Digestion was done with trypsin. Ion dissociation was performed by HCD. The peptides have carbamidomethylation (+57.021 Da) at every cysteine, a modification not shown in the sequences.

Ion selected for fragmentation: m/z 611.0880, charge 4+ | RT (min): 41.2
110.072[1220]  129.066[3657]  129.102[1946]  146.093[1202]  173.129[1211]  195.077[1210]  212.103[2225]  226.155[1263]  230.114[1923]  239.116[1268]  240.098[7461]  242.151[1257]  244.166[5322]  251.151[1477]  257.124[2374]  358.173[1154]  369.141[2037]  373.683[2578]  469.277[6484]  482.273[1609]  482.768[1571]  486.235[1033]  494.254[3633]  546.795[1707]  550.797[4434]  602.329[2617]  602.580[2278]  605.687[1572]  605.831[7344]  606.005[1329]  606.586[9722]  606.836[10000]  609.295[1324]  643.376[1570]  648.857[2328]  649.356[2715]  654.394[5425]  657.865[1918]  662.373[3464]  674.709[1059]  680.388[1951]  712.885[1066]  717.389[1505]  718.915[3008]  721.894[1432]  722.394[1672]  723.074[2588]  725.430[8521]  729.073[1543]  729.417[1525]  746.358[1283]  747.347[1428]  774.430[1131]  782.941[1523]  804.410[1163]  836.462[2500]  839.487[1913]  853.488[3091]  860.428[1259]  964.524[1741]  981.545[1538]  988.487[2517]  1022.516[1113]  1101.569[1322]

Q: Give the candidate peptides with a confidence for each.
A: QQEQLHLQLLTQQQAGKPQPK 99%

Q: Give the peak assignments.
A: {"y2": 244.166, "y4": 469.277, "y6": 654.394, "y7": 725.430, "y8": 853.488, "y9": 981.545, "y11++": 605.831, "y12++": 662.373, "y13++": 718.915, "y14++": 782.941, "y15++": 839.487, "y17+++": 643.376, "y19+++": 729.073, "b2": 257.124, "y1-H2O": 129.102, "y2-H2O": 226.155, "y8-NH3": 836.462, "y9-NH3": 964.524, "y9-NH3++": 482.768, "y10-NH3++": 546.795, "y14-NH3++": 774.430, "b2-H2O": 239.116, "b2-NH3": 240.098, "b3-NH3": 369.141, "b5-H2O": 609.295, "b6-H2O": 746.358, "b6-NH3": 747.347, "b6-H2O++": 373.683, "b7-NH3": 860.428, "b8-NH3": 988.487, "b8-H2O++": 494.254, "b9-NH3": 1101.569, "b9-H2O++": 550.797, "b11-H2O++": 657.865, "b12-H2O++": 721.894, "a3": 358.173, "prec-H2O++++": 606.586, "prec-NH3++++": 606.836, "int. AG": 129.066, "int. TQ-H2O": 212.103, "int. TQ": 230.114, "int. QL": 242.151, "int. LH": 251.151, "imm(H)": 110.072, "b12-H2O++ M+1": 722.394}

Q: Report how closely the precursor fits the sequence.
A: The calculated m/z equals 611.0869; accordingly, the error equals +1.7 ppm.